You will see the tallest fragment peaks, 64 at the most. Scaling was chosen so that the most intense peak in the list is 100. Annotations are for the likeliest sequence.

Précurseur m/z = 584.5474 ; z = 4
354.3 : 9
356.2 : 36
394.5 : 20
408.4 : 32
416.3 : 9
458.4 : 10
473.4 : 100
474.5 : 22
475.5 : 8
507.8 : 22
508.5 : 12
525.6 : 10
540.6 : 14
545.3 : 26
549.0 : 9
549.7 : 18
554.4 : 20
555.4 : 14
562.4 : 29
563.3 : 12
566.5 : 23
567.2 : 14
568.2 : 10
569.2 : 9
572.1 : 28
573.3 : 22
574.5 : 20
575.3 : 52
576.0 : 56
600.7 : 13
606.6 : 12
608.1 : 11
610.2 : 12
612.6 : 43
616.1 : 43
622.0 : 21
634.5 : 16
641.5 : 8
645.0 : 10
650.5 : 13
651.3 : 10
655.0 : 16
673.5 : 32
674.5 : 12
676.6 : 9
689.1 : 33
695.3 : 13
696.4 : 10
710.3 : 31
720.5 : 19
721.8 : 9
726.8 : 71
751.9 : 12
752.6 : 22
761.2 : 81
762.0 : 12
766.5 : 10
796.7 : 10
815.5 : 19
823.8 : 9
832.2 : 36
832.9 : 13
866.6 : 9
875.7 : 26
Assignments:
mz,ion
416.3,y3
473.4,y4
673.5,y6
655.0,y12^2
761.2,y14^2
689.1,y18^3
726.8,y19^3
815.5,b7
408.4,b7^2
572.1,b10^2
832.2,b15^2
875.7,b16^2
474.5,y4 M+1
674.5,y6 M+1
Top candidate: SAIDKHYPN[Deamidated]DKATGYSLGQIR
Match probability: 0.90
Lower-ranked matches: none close
PTMs: deamidation on N9
Chemical formula: C102H159N29O34
Monoisotopic mass: 2334.1604 Da
Matched intensity: 37%
Bond coverage: 9 of 20

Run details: Species in the dataset: Bathymodiolus thermophilus and Bathymodiolus azoricus. Recorded for this sample: material: gill tissue. Enzyme: trypsin. Fragment masses are of low resolution, good to about 0.5 m/z.